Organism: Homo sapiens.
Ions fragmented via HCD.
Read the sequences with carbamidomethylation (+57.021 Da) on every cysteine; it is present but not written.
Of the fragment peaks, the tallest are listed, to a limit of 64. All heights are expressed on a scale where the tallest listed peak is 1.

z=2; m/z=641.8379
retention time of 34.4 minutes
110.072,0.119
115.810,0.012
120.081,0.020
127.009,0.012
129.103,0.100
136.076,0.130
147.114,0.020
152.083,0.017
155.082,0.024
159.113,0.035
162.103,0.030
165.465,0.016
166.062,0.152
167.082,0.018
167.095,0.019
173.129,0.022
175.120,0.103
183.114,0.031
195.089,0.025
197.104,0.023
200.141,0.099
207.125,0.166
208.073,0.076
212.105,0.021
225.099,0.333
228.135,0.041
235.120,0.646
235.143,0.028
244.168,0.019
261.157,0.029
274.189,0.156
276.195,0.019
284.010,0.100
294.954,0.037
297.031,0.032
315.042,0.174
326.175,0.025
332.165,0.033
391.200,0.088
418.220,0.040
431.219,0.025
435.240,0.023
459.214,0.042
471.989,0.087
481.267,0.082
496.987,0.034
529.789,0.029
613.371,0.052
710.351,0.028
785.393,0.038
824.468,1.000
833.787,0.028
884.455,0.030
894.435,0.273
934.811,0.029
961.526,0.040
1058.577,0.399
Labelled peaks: 175.120 [y_1], 274.189 [y_2], 613.371 [y_5], 824.468 [y_7], 961.526 [y_8], 481.267 [y_8++], 1058.577 [y_9], 529.789 [y_9++], 225.099 [b_2], 459.214 [b_4], 197.104 [a_2], 431.219 [a_4], 207.125 [internal-HP-CO], 212.105 [internal-PN], 235.120 [internal-HP], 110.072 [Imm-H]
Likeliest peptide: SHPHPNPIEVR, probability 99%
Mods: none
Calculated monoisotopic mass: 1281.6578 Da
Mass error: +2.7 ppm
Intensity explained: 61%
Source protein: WD repeat and FYVE domain-containing protein 3 (WDFY3, Q8IZQ1)
Position in protein: 3365-3375
Species: Homo sapiens
Observed mass: 1281.661 Da
Residues the ladder does not order: S1-H2, P5-N6, P7-E9